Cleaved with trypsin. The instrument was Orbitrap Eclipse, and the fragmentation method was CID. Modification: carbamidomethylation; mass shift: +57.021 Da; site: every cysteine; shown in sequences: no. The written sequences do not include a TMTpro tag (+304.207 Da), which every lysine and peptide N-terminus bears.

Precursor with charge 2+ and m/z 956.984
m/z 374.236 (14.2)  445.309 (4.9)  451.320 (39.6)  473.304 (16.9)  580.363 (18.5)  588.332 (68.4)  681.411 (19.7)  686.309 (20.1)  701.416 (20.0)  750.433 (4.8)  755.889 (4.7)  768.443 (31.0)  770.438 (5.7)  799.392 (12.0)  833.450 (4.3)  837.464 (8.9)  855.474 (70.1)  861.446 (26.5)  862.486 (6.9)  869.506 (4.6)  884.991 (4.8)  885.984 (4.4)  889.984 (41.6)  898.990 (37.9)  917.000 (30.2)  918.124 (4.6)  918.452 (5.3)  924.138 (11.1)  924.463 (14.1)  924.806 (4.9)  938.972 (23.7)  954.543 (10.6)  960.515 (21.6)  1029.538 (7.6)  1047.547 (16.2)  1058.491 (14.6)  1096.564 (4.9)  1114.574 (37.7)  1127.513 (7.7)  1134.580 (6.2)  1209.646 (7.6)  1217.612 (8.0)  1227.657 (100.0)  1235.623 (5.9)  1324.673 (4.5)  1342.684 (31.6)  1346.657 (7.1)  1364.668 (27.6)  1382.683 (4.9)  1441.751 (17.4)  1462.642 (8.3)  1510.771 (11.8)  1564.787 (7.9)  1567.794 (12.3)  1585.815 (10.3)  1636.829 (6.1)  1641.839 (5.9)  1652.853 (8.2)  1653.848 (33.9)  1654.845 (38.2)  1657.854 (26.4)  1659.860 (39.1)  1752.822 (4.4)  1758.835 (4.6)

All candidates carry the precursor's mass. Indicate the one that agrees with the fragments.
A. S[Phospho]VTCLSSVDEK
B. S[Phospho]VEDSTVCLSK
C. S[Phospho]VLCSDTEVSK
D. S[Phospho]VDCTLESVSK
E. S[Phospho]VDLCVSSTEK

S[Phospho]VDLCVSSTEK, listed as E. Match counts for b and y ions: 5 for A, 4 for B, 4 for C, 6 for D and 14 for E.

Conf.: 99%
Annotation: 451.320 y1, 473.304 b2-H3PO4, 580.363 y2, 588.332 b3-H3PO4, 681.411 y3, 686.309 b3, 701.416 b4-H3PO4, 750.433 y4-H2O, 768.443 y4, 799.392 b4, 837.464 y5-H2O, 855.474 y5, 861.446 b5-H3PO4, 954.543 y6, 960.515 b6-H3PO4, 1047.547 b7-H3PO4, 1058.491 b6, 1096.564 y7-H2O, 1114.574 y7, 1127.513 b7-H2O, 1134.580 b8-H3PO4, 1209.646 y8-H2O, 1227.657 y8, 1235.623 b9-H3PO4, 1324.673 y9-H2O, 1342.684 y9, 1364.668 b10-H3PO4, 1441.751 y10, 1462.642 b10